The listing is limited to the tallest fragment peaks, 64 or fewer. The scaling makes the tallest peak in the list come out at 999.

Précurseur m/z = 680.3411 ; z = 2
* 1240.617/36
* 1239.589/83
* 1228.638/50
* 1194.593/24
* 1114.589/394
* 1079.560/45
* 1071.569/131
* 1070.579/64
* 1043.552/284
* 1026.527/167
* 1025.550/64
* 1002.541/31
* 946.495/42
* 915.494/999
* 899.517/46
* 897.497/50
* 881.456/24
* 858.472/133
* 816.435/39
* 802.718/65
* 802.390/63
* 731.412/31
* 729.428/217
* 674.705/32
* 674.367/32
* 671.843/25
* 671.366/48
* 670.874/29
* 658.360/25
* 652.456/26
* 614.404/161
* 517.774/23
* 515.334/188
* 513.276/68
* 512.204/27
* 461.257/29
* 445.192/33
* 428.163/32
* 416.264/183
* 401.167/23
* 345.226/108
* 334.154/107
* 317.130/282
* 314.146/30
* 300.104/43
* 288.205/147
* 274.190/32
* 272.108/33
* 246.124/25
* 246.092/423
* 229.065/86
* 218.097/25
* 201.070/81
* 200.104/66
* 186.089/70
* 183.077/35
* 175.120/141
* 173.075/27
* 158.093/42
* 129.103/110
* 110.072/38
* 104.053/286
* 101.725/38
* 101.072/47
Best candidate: MNAQGEDVVAGIR
ID confidence: 99%
Calculated monoisotopic mass: 1358.6612 Da
Precursor error: +4.7 ppm
Explained intensity: 75%
Cleavages seen: 12 of 12
Protein: Pyruvate, phosphate dikinase (DEACI_1288, A0A8S0X7P4)
Residues: 272-284
Observed mass: 1358.668 Da
Cleavage: one end was not made by the enzyme
Order taken from the database: none
Annotated peaks: y1+ at 175.12 | y2+ at 288.21 | y3+ at 345.23 | y4+ at 416.26 | y5+ at 515.33 | y6+ at 614.40 | y7+ at 729.43 | y8+ at 858.47 | y9+ at 915.49 | y10+ at 1043.55 | y11+ at 1114.59 | y12+ at 1228.64 | b2+ at 246.09 | b3+ at 317.13 | b4+ at 445.19 | y1-NH3+ at 158.09 | y10-H2O+ at 1025.55 | y10-NH3+ at 1026.53 | y10-H2O++ at 513.28 | b2-NH3+ at 229.07 | b3-NH3+ at 300.10 | b4-NH3+ at 428.16 | a2+ at 218.10 | int. NA at 186.09 | int. AQ at 200.10 | int. NAQ at 314.15 | int. GEDV at 401.17 | immonium Q at 101.07 | immonium M at 104.05

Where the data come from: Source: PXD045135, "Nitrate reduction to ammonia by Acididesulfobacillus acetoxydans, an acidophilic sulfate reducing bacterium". Organism of origin: Acididesulfobacillus acetoxydans. Conditions of this sample: strain: DSM 29876; material: cells; medium: anoxic basal medium with glycerol and yeast extract; time: mid-exponential phase; treatment: sulfate as electron acceptor (20 mM sulfate). The proteins were cleaved with trypsin. Fragmentation: HCD; instrument: Orbitrap Exploris 480.